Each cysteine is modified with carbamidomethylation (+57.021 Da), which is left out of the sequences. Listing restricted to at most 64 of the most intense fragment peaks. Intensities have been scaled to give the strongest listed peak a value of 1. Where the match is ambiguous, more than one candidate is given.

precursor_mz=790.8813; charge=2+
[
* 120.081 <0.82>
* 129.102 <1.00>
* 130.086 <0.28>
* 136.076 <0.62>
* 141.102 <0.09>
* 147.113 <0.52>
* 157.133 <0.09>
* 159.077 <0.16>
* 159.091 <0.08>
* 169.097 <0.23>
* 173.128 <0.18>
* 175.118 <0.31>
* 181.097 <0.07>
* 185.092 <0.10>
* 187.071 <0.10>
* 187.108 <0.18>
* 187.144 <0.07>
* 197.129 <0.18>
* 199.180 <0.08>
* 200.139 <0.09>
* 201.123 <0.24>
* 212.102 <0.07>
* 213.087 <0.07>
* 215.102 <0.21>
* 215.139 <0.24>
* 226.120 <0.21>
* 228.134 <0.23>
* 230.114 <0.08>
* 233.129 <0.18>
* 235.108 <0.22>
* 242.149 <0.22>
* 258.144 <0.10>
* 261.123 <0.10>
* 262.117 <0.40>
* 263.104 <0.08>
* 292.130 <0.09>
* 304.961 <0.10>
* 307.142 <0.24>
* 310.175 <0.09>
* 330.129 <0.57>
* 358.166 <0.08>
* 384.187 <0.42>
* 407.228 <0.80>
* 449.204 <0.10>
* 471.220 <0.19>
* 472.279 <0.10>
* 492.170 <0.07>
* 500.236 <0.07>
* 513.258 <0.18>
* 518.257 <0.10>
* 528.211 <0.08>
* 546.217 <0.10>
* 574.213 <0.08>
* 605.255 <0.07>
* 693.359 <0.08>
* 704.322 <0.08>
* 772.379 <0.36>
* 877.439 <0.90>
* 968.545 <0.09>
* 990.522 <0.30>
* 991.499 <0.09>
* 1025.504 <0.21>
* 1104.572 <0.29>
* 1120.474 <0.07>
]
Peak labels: imm. F (120.08) | y1-H2O (129.10) | y1-NH3 (130.09) | imm. Y (136.08) | y1 (147.11) | int GT (159.08) | int LS-CO (173.13) | int SP (185.09) | a2 (187.11) | int NL-CO (200.14) | int LS (201.12) | int TQ-H2O (212.10) | b2 (215.10) | int QP (226.12) | int NL (228.13) | int TQ (230.11) | int PY-CO (233.13) | int DF-CO (235.11) | int PY (261.12) | int FN (262.12) | int DF (263.10) | y2 (310.18) | b3 (330.13) | int PGTQ (384.19) | y3 (407.23) | int N[+0.9840]DFN (492.17) | y4-NH3 (518.26) | b5-NH3 (574.21) | y6 (693.36) | b6 (704.32) | y8 (877.44) | y9 (990.52) | y10 (1104.57)
Candidate: VN[+0.9840]DFNLSPGTQPYK
Match confidence: high, 98%
Formula: C71H105N17O24
Theoretical neutral mass: 1579.7518 Da
Precursor error: -2.4 ppm
Bond coverage: 9 of 13
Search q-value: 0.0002
Protein: Eukaryotic translation initiation factor 2A (Eif2a, Q8BJW6)
Measured neutral mass: 1579.748 Da

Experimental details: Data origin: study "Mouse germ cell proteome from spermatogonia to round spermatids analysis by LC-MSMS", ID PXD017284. The sample derives from Mus musculus. Sample details: material: male germ cells; time: round spermatids; fraction: fraction 1. Peptides were produced with trypsin as the protease. The spectra come from Q Exactive HF, and fragmentation was by HCD.